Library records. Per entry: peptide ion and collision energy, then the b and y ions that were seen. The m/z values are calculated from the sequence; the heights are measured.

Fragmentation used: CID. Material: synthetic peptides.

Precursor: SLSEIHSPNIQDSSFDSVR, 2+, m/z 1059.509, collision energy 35
- peak 361.219 I=129 "y3"
- peak 417.198 I=10 "b4"
- peak 476.246 I=108 "y4"
- peak 530.282 I=13 "b5"
- peak 623.315 I=14 "y5"
- peak 634.299 I=7 "y11(2+)"
- peak 667.341 I=165 "b6"
- peak 682.826 I=8 "y12(2+)"
- peak 710.347 I=27 "y6"
- peak 726.342 I=83 "y13(2+)"
- peak 748.355 I=19 "b14(2+)"
- peak 754.373 I=344 "b7"
- peak 794.871 I=121 "y14(2+)"
- peak 797.379 I=377 "y7"
- peak 851.413 I=105 "y15(2+)"
- peak 851.426 I=105 "b8"
- peak 912.406 I=118 "y8"
- peak 915.935 I=51 "y16(2+)"
- peak 922.919 I=30 "b17(2+)"
- peak 959.451 I=53 "y17(2+)"
- peak 965.469 I=40 "b9"
- peak 1040.464 I=356 "y9"
- peak 1078.553 I=43 "b10"
- peak 1153.548 I=34 "y10"
- peak 1206.611 I=79 "b11"
- peak 1267.591 I=72 "y11"
- peak 1321.638 I=232 "b12"
- peak 1364.644 I=999 "y12"
- peak 1451.676 I=512 "y13"
- peak 1495.702 I=12 "b14"
- peak 1588.735 I=215 "y14"
- peak 1642.771 I=9 "b15"
- peak 1757.798 I=72 "b16"
- peak 1943.898 I=40 "b18"

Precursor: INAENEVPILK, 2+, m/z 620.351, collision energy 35
- peak 228.134 I=140 "b2"
- peak 260.197 I=49 "y2"
- peak 299.171 I=61 "b3"
- peak 373.281 I=12 "y3"
- peak 406.747 I=1 "y7(2+)"
- peak 428.214 I=72 "b4"
- peak 470.334 I=999 "y4"
- peak 471.269 I=213 "y8(2+)"
- peak 506.787 I=43 "y9(2+)"
- peak 542.257 I=45 "b5"
- peak 563.809 I=99 "y10(2+)"
- peak 569.402 I=242 "y5"
- peak 671.299 I=56 "b6"
- peak 698.445 I=119 "y6"
- peak 770.368 I=294 "b7"
- peak 812.488 I=335 "y7"
- peak 867.421 I=7 "b8"
- peak 941.530 I=202 "y8"
- peak 980.505 I=46 "b9"
- peak 1012.567 I=473 "y9"
- peak 1093.589 I=101 "b10"
- peak 1126.610 I=33 "y10"

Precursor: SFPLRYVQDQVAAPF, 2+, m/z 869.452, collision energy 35
- peak 263.139 I=264 "y2"
- peak 332.160 I=2 "b3"
- peak 334.176 I=68 "y3"
- peak 405.213 I=24 "y4"
- peak 432.242 I=2 "b7(2+)"
- peak 445.245 I=6 "b4"
- peak 496.272 I=1 "b8(2+)"
- peak 504.282 I=22 "y5"
- peak 601.346 I=26 "b5"
- peak 617.814 I=20 "b10(2+)"
- peak 632.340 I=22 "y6"
- peak 647.333 I=8 "y11(2+)"
- peak 667.349 I=52 "b11(2+)"
- peak 702.867 I=122 "b12(2+)"
- peak 738.386 I=412 "b13(2+)"
- peak 747.367 I=23 "y7"
- peak 752.401 I=97 "y13(2+)"
- peak 764.409 I=25 "b6"
- peak 786.912 I=60 "b14(2+)"
- peak 863.477 I=9 "b7"
- peak 875.426 I=10 "y8"
- peak 974.494 I=8 "y9"
- peak 991.536 I=89 "b8"
- peak 1106.563 I=49 "b9"
- peak 1137.557 I=7 "y10"
- peak 1234.621 I=51 "b10"
- peak 1293.659 I=5 "y11"
- peak 1333.690 I=176 "b11"
- peak 1404.727 I=180 "b12"
- peak 1406.743 I=13 "y12"
- peak 1475.764 I=999 "b13"
- peak 1503.795 I=3 "y13"

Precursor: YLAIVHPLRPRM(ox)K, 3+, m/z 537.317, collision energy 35
- peak 225.628 I=7 "y3(2+)"
- peak 274.155 I=3 "y4(2+)"
- peak 277.155 I=140 "b2"
- peak 294.148 I=11 "y2"
- peak 348.192 I=57 "b3"
- peak 349.205 I=22 "b6(2+)"
- peak 352.205 I=5 "y5(2+)"
- peak 397.732 I=11 "b7(2+)"
- peak 450.249 I=31 "y3"
- peak 454.274 I=31 "b8(2+)"
- peak 457.274 I=60 "y7(2+)"
- peak 461.276 I=38 "b4"
- peak 525.803 I=264 "y8(2+)"
- peak 547.302 I=9 "y4"
- peak 560.344 I=33 "b5"
- peak 575.337 I=202 "y9(2+)"
- peak 580.851 I=9 "b10(2+)"
- peak 631.879 I=222 "y10(2+)"
- peak 667.398 I=999 "y11(2+)"
- peak 697.403 I=23 "b6"
- peak 703.403 I=57 "y5"
- peak 723.940 I=74 "y12(2+)"
- peak 732.419 I=47 "b12(2+)"
- peak 794.456 I=2 "b7"
- peak 816.487 I=13 "y6"
- peak 907.540 I=1 "b8"
- peak 1149.667 I=1 "y9"